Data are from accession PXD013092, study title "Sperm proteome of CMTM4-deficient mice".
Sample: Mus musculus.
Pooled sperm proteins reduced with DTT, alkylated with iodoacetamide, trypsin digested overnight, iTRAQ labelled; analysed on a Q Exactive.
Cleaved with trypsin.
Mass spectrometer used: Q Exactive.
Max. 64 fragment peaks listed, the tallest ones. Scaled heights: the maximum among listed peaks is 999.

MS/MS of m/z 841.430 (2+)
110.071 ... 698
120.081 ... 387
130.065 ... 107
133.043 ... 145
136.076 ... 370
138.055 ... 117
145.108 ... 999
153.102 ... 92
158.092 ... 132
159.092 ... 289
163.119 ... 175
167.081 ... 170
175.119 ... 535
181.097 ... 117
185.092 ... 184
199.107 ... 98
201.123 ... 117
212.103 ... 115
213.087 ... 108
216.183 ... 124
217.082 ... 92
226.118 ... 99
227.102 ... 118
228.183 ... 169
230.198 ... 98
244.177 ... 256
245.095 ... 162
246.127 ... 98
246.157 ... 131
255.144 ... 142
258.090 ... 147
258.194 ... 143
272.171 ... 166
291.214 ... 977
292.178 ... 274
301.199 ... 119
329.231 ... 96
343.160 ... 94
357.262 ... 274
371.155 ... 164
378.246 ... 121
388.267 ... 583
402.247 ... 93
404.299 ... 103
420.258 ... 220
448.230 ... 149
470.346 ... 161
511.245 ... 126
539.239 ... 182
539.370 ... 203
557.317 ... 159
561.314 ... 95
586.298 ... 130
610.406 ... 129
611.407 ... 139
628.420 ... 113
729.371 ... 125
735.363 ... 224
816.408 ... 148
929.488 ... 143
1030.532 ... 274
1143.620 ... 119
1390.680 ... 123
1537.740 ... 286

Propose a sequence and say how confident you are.
(itraq4)-FSC(cam)LTISSPC(cam)LPR
ID confidence: 0.99
Other possibilities: -

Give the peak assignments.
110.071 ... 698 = ?
120.081 ... 387 = immonium F
130.065 ... 107 = ?
133.043 ... 145 = immonium C(cam)
136.076 ... 370 = ?
138.055 ... 117 = ?
145.108 ... 999 = whole tag
153.102 ... 92 = ?
158.092 ... 132 = y1-NH3
159.092 ... 289 = ?
163.119 ... 175 = ?
167.081 ... 170 = ?
175.119 ... 535 = y1
181.097 ... 117 = ?
185.092 ... 184 = ?
199.107 ... 98 = ?
201.123 ... 117 = ?
212.103 ... 115 = ?
213.087 ... 108 = ?
216.183 ... 124 = ?
217.082 ... 92 = ?
226.118 ... 99 = ?
227.102 ... 118 = ?
228.183 ... 169 = ?
230.198 ... 98 = ?
244.177 ... 256 = ?
245.095 ... 162 = ?
246.127 ... 98 = ?
246.157 ... 131 = ?
255.144 ... 142 = y2-NH3
258.090 ... 147 = ?
258.194 ... 143 = ?
272.171 ... 166 = y2
291.214 ... 977 = ?
292.178 ... 274 = b1
301.199 ... 119 = ?
329.231 ... 96 = ?
343.160 ... 94 = ?
357.262 ... 274 = ?
371.155 ... 164 = ?
378.246 ... 121 = ?
388.267 ... 583 = ?
402.247 ... 93 = ?
404.299 ... 103 = ?
420.258 ... 220 = ?
448.230 ... 149 = ?
470.346 ... 161 = ?
511.245 ... 126 = a3
539.239 ... 182 = b3
539.370 ... 203 = ?
557.317 ... 159 = ?
561.314 ... 95 = ?
586.298 ... 130 = ?
610.406 ... 129 = ?
611.407 ... 139 = ?
628.420 ... 113 = ?
729.371 ... 125 = y6
735.363 ... 224 = b5-H2O
816.408 ... 148 = y7
929.488 ... 143 = y8
1030.532 ... 274 = y9
1143.620 ... 119 = y10
1390.680 ... 123 = y12
1537.740 ... 286 = ?